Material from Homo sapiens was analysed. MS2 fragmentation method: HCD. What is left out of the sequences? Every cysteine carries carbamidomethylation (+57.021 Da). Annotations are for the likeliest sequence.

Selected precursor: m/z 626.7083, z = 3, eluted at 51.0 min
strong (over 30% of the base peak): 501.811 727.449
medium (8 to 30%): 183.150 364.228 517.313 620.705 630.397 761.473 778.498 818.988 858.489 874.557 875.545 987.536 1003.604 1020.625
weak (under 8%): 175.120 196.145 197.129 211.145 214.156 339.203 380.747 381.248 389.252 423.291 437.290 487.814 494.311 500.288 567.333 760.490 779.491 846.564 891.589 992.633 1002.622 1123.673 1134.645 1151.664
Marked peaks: 175.120 y1, 389.252 y3, 517.313 y4, 630.397 y5, 727.449 y6, 364.228 y6++, 858.489 y7, 987.536 y8, 818.988 y14++, 778.498 b7, 891.589 b8, 1020.625 b9, 1151.664 b10, 500.288 y4-NH3, 494.311 b4-NH3, 760.490 b7-H2O, 761.473 b7-NH3, 380.747 b7-H2O++, 874.557 b8-NH3, 437.290 b8-H2O++, 1002.622 b9-H2O, 1003.604 b9-NH3, 501.811 b9-H2O++, 1134.645 b10-NH3, 567.333 b10-H2O++, 214.156 a2, 992.633 a9, 1123.673 a10, 620.705 p-H2O+++, 183.150 int. PL-CO, 211.145 int. PL, 339.203 int. PLQ
Suggested sequence: QLLRPLGIEMPLQTLR, probability 99%
Mods: none
Chemical formula: C84H148N24O22S
Monoisotopic mass: 1877.0921 Da
Explained intensity: 92%
Protein's organism: Homo sapiens
Measured neutral mass: 1877.103 Da